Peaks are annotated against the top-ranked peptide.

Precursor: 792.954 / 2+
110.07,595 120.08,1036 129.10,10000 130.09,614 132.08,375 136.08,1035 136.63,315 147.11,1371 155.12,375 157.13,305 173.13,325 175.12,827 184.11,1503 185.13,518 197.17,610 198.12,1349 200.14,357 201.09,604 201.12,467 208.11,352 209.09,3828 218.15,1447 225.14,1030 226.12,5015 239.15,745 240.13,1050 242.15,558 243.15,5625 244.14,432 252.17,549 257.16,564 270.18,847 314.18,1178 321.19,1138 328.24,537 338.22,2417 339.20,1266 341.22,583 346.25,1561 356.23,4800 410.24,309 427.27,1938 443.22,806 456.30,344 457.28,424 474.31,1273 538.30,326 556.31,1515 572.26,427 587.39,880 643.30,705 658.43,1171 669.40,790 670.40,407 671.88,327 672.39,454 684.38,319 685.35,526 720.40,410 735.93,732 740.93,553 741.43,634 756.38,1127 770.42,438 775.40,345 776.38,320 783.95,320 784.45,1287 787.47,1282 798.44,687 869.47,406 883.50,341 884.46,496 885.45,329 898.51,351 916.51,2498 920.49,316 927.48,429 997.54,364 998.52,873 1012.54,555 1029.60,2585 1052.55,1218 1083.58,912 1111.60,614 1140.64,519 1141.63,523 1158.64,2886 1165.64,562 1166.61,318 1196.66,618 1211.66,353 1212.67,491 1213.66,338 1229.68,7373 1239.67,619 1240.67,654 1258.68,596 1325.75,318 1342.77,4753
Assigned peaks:
ion	m/z
y1-H2O	129.10
y1-NH3	130.09
y1	147.11
internal LA-CO	157.13
internal LA	185.13
y2-H2O	200.14
internal AE	201.09
y2-NH3	201.12
y2	218.15
b2-H2O	225.14
b2-NH3	226.12
internal LQ	242.15
b2	243.15
internal QK	257.16
a3	328.24
b3-H2O	338.22
b3-NH3	339.20
y3	346.25
b3	356.23
b4-NH3	410.24
b4	427.27
internal AELE	443.22
y4-H2O	456.30
y4-NH3	457.28
y4	474.31
b5-H2O	538.30
b5	556.31
y5	587.39
y6	658.43
b6	669.40
y12^2	671.88
y12^2 isotope	672.39
y13^2	735.93
p-H2O^2	783.95
p-NH3^2	784.45
y7	787.47
b7	798.44
y8-H2O	898.51
y8	916.51
b8	927.48
b9	998.52
y9	1029.60
b10	1111.60
y10-H2O	1140.64
y10	1158.64
y11-H2O	1211.66
y11-H2O isotope	1212.67
y11	1229.68
b11	1239.67
b11 isotope	1240.67
y12	1342.77
Proposed peptide: NKLAELEEALQKAK (almost certain)
Mods: none; Molecular formula: C69H121N19O23; Calculated mass: 1583.8883 Da; Intensity explained: 70%; From protein: Keratin, type II cytoskeletal 5 (KRT5, P13647); Residues: 430-443; Order taken from the database: none

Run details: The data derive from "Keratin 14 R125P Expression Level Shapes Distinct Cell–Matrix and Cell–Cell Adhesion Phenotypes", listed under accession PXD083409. Sampled organism(s): Homo sapiens. Experimental condition: material: integrin adhesion complexes from keratinocytes; time: 72 h culture; extract: DTBP-crosslinked integrin adhesion complex isolation, in-gel trypsin digestion. Enzyme used for proteolysis: trypsin. Note that the instrument was Q Exactive HF.